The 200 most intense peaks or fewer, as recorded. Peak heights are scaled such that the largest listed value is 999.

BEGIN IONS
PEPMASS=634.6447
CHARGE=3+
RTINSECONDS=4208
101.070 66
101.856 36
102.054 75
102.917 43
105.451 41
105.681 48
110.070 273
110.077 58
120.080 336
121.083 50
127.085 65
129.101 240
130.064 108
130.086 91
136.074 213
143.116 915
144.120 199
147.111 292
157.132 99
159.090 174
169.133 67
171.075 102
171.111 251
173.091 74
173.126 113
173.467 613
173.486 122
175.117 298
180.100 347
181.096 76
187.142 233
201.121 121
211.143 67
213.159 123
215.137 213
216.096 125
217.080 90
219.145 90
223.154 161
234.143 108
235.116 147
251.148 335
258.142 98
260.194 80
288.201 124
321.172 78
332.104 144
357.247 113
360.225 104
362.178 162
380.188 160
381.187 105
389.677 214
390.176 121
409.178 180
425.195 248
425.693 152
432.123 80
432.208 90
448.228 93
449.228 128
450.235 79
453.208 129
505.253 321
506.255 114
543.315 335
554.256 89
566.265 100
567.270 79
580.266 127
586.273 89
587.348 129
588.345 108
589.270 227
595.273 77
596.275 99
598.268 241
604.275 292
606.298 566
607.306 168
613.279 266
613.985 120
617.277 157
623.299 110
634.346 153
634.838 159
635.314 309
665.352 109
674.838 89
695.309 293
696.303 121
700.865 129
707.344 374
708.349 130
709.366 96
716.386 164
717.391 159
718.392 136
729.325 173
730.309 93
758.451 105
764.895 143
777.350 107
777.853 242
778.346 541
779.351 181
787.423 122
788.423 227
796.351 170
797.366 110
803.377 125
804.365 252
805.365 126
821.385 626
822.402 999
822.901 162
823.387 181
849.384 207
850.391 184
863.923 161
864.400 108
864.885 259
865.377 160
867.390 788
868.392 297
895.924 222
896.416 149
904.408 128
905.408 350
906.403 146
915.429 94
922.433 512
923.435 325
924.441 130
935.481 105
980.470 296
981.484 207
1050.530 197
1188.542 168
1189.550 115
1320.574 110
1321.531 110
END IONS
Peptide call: HLEWETALTNTTGC(+57.02)LR (almost certain)
PTMs: carbamidomethylation on C14
Calculated monoisotopic mass: 1900.9101 Da
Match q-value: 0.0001
Species: Labeo rohita
Precursor neutral mass: 1900.912 Da
Fragment matches:
102.05	E immonium
110.07	H immonium
159.09	W immonium
175.12	y1
223.15	a2
251.15	b2
288.20	y2
362.18	b3-18
380.19	b3
389.68	b6-18^2+
390.18	b6-18^2+ iso1
425.20	b7-18^2+
425.69	b7-18^2+ iso1
448.23	y3
453.21	y8-17^2+
505.25	y4
506.26	y4 iso1
566.27	b4
589.27	y5-17
606.30	y5
607.31	y5 iso1
695.31	b5
707.34	y6
708.35	y6 iso1
778.35	b6-18
779.35	b6-18 iso1
796.35	b6
803.38	y7-18
804.37	y7-17
805.37	y7-17 iso1
821.39	y7
849.38	b7-18
850.39	b7-18 iso1
864.40	b15^2+
867.39	b7
868.39	b7 iso1
905.41	y8-17
922.43	y8
923.44	y8 iso1
924.44	y8 iso2
980.47	b8

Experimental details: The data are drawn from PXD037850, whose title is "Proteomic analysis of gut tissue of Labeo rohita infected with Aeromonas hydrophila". The sample analysed here came from Labeo rohita. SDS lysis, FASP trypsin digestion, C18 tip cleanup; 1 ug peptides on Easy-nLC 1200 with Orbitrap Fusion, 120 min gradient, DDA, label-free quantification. Sample conditions: material: intestine tissue; treatment: vehicle (PBS injection); time: 48 hours post infection. The proteins underwent trypsin digestion. Fragmentation was carried out by HCD, with Orbitrap Fusion as the instrument.